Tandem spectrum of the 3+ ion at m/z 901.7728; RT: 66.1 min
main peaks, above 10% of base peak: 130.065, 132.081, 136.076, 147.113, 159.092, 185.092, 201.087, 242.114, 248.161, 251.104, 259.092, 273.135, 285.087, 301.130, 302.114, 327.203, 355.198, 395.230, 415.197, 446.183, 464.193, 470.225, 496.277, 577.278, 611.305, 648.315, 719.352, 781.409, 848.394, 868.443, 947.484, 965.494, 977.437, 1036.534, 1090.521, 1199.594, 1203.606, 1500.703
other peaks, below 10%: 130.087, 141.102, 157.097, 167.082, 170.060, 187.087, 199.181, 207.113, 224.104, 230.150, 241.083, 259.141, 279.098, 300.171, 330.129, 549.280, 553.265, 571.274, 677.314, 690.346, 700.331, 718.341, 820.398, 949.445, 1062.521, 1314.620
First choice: HYYIAAEEIIWDYAPSGIDTFTK
ID confidence: high, 99%
Formula: C128H179N27O38 | Calculated monoisotopic mass: 2702.2904 Da | Precursor mass error: +2.3 ppm | Backbone bonds with an ion: 20 of 22 | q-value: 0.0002 | Observed mass: 2702.297 Da
Peak labels:
y1-NH3 130.087
immonium Y 136.076
y1 147.113
int. PS-CO 157.097
immonium W 159.092
int. PS-H2O 167.082
int. PS 185.092
int. AE 201.087
int. PSG-H2O 224.104
y2-H2O 230.150
int. EE-H2O 241.083
int. PSG 242.114
y2 248.161
int. DY-CO 251.104
int. EE 259.092
a2 273.135
int. DY 279.098
int. IW 300.171
b2 301.130
int. WD 302.114
int. AEE 330.129
int. PSGI 355.198
y3 395.230
int. IWD 415.197
b3-H2O 446.183
b3 464.193
int. PSGID 470.225
y4 496.277
a4 549.280
int. PSGIDT 571.274
b4 577.278
y5 611.305
b5 648.315
b6 719.352
y7 781.409
a7 820.398
b7 848.394
y8 868.443
y9-H2O 947.484
a8 949.445
y9 965.494
b8 977.437
y10 1036.534
a9 1062.521
b9 1090.521
y11 1199.594
b10 1203.606
y12 1314.620
y13 1500.703

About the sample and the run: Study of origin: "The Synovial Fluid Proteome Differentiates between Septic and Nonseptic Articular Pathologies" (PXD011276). Organism of origin: Equus caballus. Sample conditions: material: synovial fluid; health: osteoarthritis; extract: ProteoMiner low-abundance protein enrichment, on-bead tryptic digest. The digest was prepared with trypsin. Instrument for these spectra: Q Exactive.